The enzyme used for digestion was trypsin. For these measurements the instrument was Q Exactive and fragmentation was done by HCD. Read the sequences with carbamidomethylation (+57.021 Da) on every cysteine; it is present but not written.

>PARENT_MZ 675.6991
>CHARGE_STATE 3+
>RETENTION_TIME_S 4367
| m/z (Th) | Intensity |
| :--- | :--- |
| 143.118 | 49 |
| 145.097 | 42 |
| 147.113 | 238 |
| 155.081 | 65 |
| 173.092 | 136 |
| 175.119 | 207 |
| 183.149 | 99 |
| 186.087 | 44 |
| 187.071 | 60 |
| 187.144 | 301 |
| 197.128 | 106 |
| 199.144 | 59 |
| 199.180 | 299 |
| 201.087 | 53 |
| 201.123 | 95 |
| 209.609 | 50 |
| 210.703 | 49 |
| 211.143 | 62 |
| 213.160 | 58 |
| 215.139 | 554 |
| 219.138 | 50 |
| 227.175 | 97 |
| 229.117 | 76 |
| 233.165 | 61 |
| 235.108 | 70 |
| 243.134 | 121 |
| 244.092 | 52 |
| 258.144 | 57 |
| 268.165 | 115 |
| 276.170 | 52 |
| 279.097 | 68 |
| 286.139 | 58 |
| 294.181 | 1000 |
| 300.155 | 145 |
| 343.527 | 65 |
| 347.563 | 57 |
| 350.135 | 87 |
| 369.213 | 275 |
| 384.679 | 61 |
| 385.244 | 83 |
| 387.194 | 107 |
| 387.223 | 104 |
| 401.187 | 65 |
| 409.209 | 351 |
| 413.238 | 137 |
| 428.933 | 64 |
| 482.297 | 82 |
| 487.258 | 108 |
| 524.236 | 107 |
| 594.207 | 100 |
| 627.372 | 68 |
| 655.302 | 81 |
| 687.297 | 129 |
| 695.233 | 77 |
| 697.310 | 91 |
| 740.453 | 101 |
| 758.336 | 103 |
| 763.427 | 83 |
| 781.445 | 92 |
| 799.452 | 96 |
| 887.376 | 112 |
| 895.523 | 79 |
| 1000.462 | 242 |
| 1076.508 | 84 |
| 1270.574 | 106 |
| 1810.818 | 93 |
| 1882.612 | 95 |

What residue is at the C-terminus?
K (lysine).

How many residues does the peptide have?
It contains 18 residues.

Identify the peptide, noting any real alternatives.
ATLTILEGILLEAYDN[+0.9840]FK (0.99)

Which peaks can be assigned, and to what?
145.097 a2 | 147.113 y1 | 155.081 b2-H2O | 173.092 b2 | 268.165 b3-H2O | 276.170 y2-H2O | 294.181 y2 | 300.155 LEG internal | 350.135 AYD internal | 369.213 b4-H2O | 387.223 b4 | 409.209 y3 | 413.238 ILEG internal | 482.297 b5-H2O | 524.236 y4 | 687.297 y5 | 758.336 y6 | 781.445 b8-H2O | 799.452 b8 | 887.376 y7 | 1000.462 y8

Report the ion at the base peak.
The ion y2 gives the peak at m/z 294.181; it corresponds to the last 2 residues (FK), charge 1+.

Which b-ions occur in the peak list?
b2, b4 and b8.

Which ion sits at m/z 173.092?
The ion at m/z 173.092 is b2, corresponding to the first 2 residues (AT), charge 1+.